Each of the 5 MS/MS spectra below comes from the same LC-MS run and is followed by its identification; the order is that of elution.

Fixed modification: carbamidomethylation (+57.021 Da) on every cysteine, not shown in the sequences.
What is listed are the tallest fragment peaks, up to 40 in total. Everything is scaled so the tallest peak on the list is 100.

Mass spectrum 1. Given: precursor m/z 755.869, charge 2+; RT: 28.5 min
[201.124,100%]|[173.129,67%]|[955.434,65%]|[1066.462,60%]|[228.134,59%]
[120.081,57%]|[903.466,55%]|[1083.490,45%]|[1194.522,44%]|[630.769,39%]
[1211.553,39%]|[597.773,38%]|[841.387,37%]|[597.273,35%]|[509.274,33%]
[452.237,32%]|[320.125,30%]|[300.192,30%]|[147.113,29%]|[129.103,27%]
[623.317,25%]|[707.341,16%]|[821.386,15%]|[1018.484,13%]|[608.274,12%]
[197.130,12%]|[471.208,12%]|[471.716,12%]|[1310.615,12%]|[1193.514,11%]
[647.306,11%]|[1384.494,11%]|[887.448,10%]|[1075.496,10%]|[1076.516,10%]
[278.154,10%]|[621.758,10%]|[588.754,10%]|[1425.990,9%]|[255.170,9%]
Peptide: SLVQQNSMNSFQK
Estimated probability: 99%
Runners-up: none found
Theoretical neutral mass: 1509.7246 Da
Cleavages seen: 8 of 12
Fragment ions:
147.113 y1
509.274 y4
623.317 y5
841.387 y7
955.434 y8
1083.490 y9
1211.553 y10
1310.615 y11
201.124 b2
300.192 b3
129.103 y1-H2O
1066.462 y9-NH3
1194.522 y10-NH3
597.273 y10-H2O²⁺
647.306 y11-NH3²⁺
173.129 a2
228.134 internal VQ
120.081 immonium F
597.773 y10-H2O²⁺ isotope

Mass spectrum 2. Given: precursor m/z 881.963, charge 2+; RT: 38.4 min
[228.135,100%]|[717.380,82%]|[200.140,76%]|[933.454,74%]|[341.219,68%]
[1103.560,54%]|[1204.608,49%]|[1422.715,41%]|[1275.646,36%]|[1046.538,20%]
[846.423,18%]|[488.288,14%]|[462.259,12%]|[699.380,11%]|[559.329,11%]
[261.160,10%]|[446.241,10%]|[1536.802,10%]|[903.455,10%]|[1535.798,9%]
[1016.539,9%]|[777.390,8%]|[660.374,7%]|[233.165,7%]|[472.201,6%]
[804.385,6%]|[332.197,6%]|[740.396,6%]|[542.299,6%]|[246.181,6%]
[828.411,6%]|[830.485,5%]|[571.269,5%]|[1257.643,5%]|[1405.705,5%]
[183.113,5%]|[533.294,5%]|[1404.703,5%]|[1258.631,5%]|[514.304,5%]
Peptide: NIIFATGISEPSASEVK
Estimated probability: 99%
Runners-up: none found
Theoretical neutral mass: 1761.9149 Da
Cleavages seen: 10 of 16
Fragment ions:
246.181 y2
462.259 y4
533.294 y5
846.423 y8
933.454 y9
1103.560 y11
1204.608 y12
1275.646 y13
1422.715 y14
1535.798 y15
228.135 b2
341.219 b3
488.288 b4
559.329 b5
660.374 b6
830.485 b8
828.411 y8-H2O
1257.643 y13-H2O
1404.703 y14-H2O
542.299 b5-NH3
699.380 b7-H2O
200.140 a2
233.165 internal IF-CO
261.160 internal IF
332.197 internal IFA
472.201 internal PSASE
571.269 internal PSASEV
1405.705 y14-H2O isotope
1536.802 y15 isotope

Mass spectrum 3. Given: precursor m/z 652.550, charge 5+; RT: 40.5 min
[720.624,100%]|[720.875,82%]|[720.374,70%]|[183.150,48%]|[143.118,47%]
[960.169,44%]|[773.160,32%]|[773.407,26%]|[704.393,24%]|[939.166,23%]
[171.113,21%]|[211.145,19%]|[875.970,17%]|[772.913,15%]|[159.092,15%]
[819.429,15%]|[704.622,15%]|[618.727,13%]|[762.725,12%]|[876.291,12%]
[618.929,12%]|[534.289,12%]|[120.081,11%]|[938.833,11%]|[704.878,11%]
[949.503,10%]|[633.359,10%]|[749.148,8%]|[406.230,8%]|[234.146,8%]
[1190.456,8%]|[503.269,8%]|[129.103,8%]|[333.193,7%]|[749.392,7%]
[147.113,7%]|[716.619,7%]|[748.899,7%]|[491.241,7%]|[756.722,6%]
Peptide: AVPLPM[Oxidation]TVRGHWFLSPRTEYTVAVQTASK
Estimated probability: 90%
Runners-up: none found
Theoretical neutral mass: 3257.7019 Da
Cleavages seen: 11 of 28
Fragment ions:
147.113 y1
234.146 y2
406.230 y4
534.289 y5
633.359 y6
704.393 y7
819.429 y15²⁺
875.970 y16²⁺
949.503 y17²⁺
960.169 y25³⁺
171.113 b2
129.103 y1-H2O
143.118 a2
120.081 immonium F
159.092 immonium W

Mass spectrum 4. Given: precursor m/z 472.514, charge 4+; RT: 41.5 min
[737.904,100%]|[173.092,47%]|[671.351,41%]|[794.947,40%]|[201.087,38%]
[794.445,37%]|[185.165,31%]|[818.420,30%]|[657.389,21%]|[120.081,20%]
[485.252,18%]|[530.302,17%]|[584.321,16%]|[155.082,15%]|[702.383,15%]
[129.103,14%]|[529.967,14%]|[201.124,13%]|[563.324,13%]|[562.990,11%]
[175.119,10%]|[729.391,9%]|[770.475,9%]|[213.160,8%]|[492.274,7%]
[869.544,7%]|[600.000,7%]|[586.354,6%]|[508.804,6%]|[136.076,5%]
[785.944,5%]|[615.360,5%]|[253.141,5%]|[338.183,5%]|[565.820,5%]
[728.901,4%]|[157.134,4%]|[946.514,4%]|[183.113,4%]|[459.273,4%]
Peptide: AEVIAGRMLKFSVFYR
Estimated probability: 99%
Runners-up: none found
Theoretical neutral mass: 1886.0237 Da
Cleavages seen: 12 of 15
Fragment ions:
175.119 y1
338.183 y2
485.252 y3
584.321 y4
671.351 y5
818.420 y6
946.514 y7
530.302 y8²⁺
702.383 y11²⁺
737.904 y12²⁺
492.274 y12³⁺
794.445 y13²⁺
529.967 y13³⁺
562.990 y14³⁺
201.087 b2
728.901 y12-H2O²⁺
729.391 y12-NH3²⁺
173.092 a2
185.165 internal VI-CO
213.160 internal VI
120.081 immonium F
136.076 immonium Y
563.324 y14³⁺ isotope
794.947 y13²⁺ isotope

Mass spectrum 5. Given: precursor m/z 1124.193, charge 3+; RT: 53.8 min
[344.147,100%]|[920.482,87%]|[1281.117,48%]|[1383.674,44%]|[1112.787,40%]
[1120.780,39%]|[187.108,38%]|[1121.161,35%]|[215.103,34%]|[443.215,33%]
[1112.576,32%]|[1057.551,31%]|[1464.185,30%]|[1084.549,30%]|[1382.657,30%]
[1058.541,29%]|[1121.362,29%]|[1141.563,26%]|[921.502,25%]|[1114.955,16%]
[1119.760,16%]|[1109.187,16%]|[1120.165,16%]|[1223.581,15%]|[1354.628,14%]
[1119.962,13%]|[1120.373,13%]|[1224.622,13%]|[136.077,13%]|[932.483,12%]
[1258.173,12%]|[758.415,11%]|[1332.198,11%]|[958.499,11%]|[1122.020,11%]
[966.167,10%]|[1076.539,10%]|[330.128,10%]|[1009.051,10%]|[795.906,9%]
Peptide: DVEVYGFDYDYTLAQYADALHPEIFSTAR via the M+1 peak
Estimated probability: 85%
Runners-up: none found
Theoretical neutral mass: 3368.5514 Da
Cleavages seen: 8 of 28
Fragment ions:
920.482 y8
1057.551 y9
795.906 y14²⁺
1141.563 y20²⁺
1382.657 y24²⁺
1464.185 y25²⁺
215.103 b2
344.147 b3
443.215 b4
187.108 a2
136.077 immonium Y

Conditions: The sample originates from Homo sapiens. Protein digestion was performed with trypsin. Fragmented using HCD.